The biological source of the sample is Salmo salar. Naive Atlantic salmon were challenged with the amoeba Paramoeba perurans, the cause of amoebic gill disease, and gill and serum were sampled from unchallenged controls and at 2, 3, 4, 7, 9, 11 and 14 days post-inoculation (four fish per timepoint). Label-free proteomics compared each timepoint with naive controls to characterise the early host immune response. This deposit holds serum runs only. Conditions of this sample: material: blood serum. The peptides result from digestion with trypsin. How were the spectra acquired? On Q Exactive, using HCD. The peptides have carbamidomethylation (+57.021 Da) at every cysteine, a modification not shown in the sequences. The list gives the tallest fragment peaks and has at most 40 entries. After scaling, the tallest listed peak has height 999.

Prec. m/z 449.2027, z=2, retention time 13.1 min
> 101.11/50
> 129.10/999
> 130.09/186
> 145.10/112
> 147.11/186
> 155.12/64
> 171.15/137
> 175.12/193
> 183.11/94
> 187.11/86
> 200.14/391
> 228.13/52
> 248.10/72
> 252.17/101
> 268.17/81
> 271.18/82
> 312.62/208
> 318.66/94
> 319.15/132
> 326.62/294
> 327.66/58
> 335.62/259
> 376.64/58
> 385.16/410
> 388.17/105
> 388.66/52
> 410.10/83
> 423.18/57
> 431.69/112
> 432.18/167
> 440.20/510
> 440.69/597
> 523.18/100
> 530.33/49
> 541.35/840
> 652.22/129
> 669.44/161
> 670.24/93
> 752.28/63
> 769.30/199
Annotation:
101.11 → K immonium
129.10 → y1-H2O+
130.09 → y1-NH3+
147.11 → y1+
410.10 → b3+
440.20 → precursor-H2O++
440.69 → precursor-NH3++
523.18 → b4+
652.22 → b5+
Suggested sequence: NEQLEVK plus a calcium ion in place of two protons (+37.947 Da), site not determined (prob. 55%)
Neutral mass: 896.391 Da